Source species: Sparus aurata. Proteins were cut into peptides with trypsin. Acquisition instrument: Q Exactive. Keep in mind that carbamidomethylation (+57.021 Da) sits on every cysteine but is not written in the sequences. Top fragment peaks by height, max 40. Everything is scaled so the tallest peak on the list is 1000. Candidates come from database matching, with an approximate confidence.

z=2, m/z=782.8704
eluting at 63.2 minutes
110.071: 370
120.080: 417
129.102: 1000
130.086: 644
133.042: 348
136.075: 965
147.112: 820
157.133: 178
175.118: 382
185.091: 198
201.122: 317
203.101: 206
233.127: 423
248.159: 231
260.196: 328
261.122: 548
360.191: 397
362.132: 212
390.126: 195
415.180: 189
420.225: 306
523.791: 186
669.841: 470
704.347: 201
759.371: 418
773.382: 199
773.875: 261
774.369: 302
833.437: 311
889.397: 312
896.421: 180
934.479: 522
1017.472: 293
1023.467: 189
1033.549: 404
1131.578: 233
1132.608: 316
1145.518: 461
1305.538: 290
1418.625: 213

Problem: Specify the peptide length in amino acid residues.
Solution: 12 residues in total.

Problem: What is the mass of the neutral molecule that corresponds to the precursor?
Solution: The value is 1563.726 Da, the product of (m/z − 1.00728) and 2.

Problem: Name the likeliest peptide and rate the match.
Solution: [-17.0265]-QDYETLRQQCLK (good)

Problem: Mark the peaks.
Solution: 129.102 y1-H2O | 130.086 y1-NH3 | 133.042 imm C(cam) | 136.075 imm Y | 147.112 y1 | 260.196 y2 | 362.132 a3 | 390.126 b3 | 420.225 y3 | 523.791 y8 2+ | 669.841 y10 2+ | 773.875 precursor-H2O 2+ | 889.397 b7 | 1145.518 b9 | 1305.538 b10 | 1418.625 b11